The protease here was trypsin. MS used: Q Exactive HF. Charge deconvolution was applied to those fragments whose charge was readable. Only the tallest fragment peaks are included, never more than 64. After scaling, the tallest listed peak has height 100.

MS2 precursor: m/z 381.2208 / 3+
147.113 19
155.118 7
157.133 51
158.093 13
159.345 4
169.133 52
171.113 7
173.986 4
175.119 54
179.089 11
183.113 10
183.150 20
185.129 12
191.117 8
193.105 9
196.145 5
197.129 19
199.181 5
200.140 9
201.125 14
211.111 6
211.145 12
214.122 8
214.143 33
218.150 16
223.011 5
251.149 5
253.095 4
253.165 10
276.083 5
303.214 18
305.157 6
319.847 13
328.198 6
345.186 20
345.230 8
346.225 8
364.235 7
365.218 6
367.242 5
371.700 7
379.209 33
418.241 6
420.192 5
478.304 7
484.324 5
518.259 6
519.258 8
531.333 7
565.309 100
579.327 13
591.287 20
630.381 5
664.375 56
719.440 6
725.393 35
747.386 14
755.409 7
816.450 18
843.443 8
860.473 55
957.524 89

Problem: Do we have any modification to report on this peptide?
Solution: Negative.

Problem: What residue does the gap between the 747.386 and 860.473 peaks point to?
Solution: The residue mass of leucine or isoleucine (L/I) is 113.084, which matches the gap of 113.087.

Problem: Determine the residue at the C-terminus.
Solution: Arginine (R)

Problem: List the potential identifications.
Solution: ALPLRPDGFR
Confidence in the match: 99%
Also possible: none in contention

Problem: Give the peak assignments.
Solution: y1 at 175.119 | y3 at 379.209 | y5 at 591.287 | y6 at 747.386 | y7 at 860.473 | y8 at 957.524 | y8^3+ at 319.847 | b2 at 185.129 | y1-17 at 158.093 | y2-17 at 305.157 | y7-17 at 843.443 | a2 at 157.133 | PLR internal at 367.242 | PLRPD internal at 579.327